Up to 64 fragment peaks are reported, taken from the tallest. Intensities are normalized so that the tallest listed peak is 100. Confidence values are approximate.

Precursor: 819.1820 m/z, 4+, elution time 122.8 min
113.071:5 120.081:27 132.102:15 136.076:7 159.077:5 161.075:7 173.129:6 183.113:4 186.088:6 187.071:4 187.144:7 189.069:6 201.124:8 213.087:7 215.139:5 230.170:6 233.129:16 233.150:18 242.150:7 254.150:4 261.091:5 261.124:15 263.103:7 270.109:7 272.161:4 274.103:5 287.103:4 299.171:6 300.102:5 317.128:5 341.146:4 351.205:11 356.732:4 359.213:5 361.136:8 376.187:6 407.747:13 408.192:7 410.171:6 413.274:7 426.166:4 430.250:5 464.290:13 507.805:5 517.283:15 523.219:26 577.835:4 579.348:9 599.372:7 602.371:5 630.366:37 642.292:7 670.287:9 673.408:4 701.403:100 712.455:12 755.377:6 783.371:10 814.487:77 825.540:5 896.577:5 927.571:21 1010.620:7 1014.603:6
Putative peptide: [+229.1629]-EASLALLSSADATVAAPYFDFLIQGMETI
Chance of being right: 90%
Mods: a TMT 6/10/11-plex tag on the N-terminus
Chemical formula: C146[13C]4H234N31[15N]O47S
Theoretical neutral mass: 3272.6729 Da
Precursor error: +7.9 ppm
Bonds covered: 10 of 28
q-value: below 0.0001
Protein: Allophycocyanin alpha-B chain (syc1273_d, P11390)
Observed mass: 3272.699 Da
Residues whose order the peaks leave open: S9-E27
Peak identities: imm F 120.081; y1 132.102; imm Y 136.076; int. AS 159.077; int. GM-CO 161.075; int. SL-CO 173.129; int. SL-H2O 183.113; int. QG 186.088; int. AD 187.071; int. GM 189.069; int. SL 201.124; y2-H2O 215.139; whole tag 230.170; int. PY-CO 233.129; y2 233.150; int. IQ 242.150; int. ASL-H2O 254.150; int. ME 261.091; int. PY 261.124; int. FD 263.103; int. ASL 272.161; int. SAD 274.103; int. IQG 299.171; int. QGM 317.128; b1 359.213; int. SSAD 361.136; int. DFL 376.187; int. PYF 408.192; int. FDF 410.171; int. YFD 426.166; b2 430.250; b3 517.283; int. PYFD 523.219; a4 602.371; b4 630.366; int. PYFDF 670.287; a5 673.408; b5 701.403; int. PYFDFL 783.371; b6 814.487; b7 927.571; b8 1014.603
Likely interfering peptide: [+229.1629]-AGLQLLANFVTQVAAAQLQTVA (3+, m/z 819.48): b4 599.372; b5 712.455; b6 825.540; b7 896.577; b8 1010.620

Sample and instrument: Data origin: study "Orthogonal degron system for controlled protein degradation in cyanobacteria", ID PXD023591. Material from Synechococcus elongatus PCC 7942 = FACHB-805 was analysed. Sample conditions: strain: PCC 7942; method: TMT labelling, nanoLC-MS/MS Q Exactive HF-X, HCD DDA; mixed conditions: uninduced, 2 h induced, 4 h induced degron system (3 replicates each). The sample was digested using trypsin.